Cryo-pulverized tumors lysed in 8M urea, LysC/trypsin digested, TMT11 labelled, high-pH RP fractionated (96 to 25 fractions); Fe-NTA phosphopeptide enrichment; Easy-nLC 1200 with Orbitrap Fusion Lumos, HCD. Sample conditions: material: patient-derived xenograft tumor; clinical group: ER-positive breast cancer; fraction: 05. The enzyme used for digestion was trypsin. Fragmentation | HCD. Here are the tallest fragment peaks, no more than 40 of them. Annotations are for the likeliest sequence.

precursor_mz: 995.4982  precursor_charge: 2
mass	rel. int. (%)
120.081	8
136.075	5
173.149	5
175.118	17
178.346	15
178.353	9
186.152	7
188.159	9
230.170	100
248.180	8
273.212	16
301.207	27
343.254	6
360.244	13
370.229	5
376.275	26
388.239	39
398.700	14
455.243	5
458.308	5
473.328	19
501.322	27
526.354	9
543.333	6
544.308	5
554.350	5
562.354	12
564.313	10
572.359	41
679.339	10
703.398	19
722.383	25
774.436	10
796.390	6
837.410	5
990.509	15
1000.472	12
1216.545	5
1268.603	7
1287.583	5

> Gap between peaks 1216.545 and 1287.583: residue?
It works out to 71.038, which fits alanine (A) (residue mass 71.037).

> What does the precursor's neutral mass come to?
1988.982 Da, where the mass equals 2 times (m/z − 1.00728).

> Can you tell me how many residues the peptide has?
The peptide is 13 residues long.

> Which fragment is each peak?
y(1) +K[TMT6plex] (376.28), y(2) +W (562.35), y(3) +C[Carbamidomethyl] (722.38), y(4) +D (837.41), y(5) +Y (1000.47), y(7) +TD (1216.55), y(8) +A (1287.58), b(1) +[TMT6plex]-A (301.21), b(2) +S (388.24), b(3) +I (501.32), b(4) +A (572.36), b(5) +M (703.40), b(6) +A (774.44), b(8) +TD (990.51), b(10) +YD (1268.60), b(2)-H2O (370.23), b(4)-H2O (554.35), a(1) (273.21), a(2) (360.24), a(3) (473.33), imm(Y) (136.08), cleaved tag (230.17)

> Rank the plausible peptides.
[TMT6plex]-ASIAMATDYDC[Carbamidomethyl]WK[TMT6plex]
How sure: confident

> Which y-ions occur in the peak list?
y1, y2, y3, y4, y5, y7 and y8.

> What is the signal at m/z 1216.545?
The identity of the m/z 1216.545 peak is y(7): the last 7 residues (TDYDCWK), charge 1+.